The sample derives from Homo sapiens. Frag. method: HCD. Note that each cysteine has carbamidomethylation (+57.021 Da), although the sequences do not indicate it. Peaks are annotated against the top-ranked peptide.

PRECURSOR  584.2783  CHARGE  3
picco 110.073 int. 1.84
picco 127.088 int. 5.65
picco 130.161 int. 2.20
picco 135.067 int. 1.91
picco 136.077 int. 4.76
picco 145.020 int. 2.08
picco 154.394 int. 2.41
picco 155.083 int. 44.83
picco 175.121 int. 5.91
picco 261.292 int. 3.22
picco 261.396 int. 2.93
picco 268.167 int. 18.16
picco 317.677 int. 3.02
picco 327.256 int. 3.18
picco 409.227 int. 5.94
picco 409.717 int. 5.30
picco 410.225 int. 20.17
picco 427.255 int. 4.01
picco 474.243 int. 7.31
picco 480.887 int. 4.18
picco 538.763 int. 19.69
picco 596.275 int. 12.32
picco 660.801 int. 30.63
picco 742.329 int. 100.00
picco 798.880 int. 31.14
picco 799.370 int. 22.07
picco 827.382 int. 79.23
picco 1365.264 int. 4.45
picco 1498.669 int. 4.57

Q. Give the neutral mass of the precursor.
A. It is 1749.813 Da, since (m/z − 1.00728) × 3 gives that value.

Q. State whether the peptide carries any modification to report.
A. No.

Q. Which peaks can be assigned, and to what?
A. y8(2+) 474.243, y9(2+) 538.763, y10(2+) 596.275, y11(2+) 660.801, y12(2+) 742.329, y13(2+) 798.880, y14(2+) 827.382, b2 155.083, b3 268.167, a2 127.088, Y immonium 136.077

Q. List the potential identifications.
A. PGIYEDEEGRTWVTV
ID confidence: probable

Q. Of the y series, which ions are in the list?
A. y8, y9, y10, y11, y12, y13 and y14.